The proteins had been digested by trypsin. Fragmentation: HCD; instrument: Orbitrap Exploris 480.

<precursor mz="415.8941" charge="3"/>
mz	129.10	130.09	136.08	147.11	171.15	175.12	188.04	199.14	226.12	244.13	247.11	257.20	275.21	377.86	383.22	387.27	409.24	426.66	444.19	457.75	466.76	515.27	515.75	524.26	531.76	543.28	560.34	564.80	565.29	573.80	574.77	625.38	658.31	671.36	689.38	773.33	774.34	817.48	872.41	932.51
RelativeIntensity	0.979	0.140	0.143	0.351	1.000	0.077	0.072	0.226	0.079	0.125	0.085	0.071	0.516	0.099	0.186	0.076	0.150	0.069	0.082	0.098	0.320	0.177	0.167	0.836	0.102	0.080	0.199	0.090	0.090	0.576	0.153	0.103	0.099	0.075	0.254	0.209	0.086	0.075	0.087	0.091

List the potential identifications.
VVDDKEGLDKK (secure, 99%)

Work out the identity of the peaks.
| m/z | ion |
|---|---|
| 171.15 | a2+ |
| 129.10 | y1-H2O+ |
| 524.26 | y9++ |
| 573.80 | y10++ |
| 275.21 | y2+ |
| 147.11 | y1+ |
| 466.76 | y8++ |
| 689.38 | y6+ |
| 199.14 | b2+ |
| 560.34 | y5+ |
| 515.27 | y9-H2O++ |
| 515.75 | y9-NH3++ |
| 409.24 | y7++ |
| 130.09 | y1-NH3+ |
| 244.13 | internal-DK |
| 457.75 | y8-H2O++ |
| 932.51 | y8+ |
| 564.80 | y10-H2O++ |
| 565.29 | y10-NH3++ |
| 817.48 | y7+ |
| 257.20 | y2-H2O+ |

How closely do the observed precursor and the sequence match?
We calculate m/z 415.8944, so the error is -0.6 ppm.

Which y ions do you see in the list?
y1, y2, y5, y6, y7, y8, y9 and y10.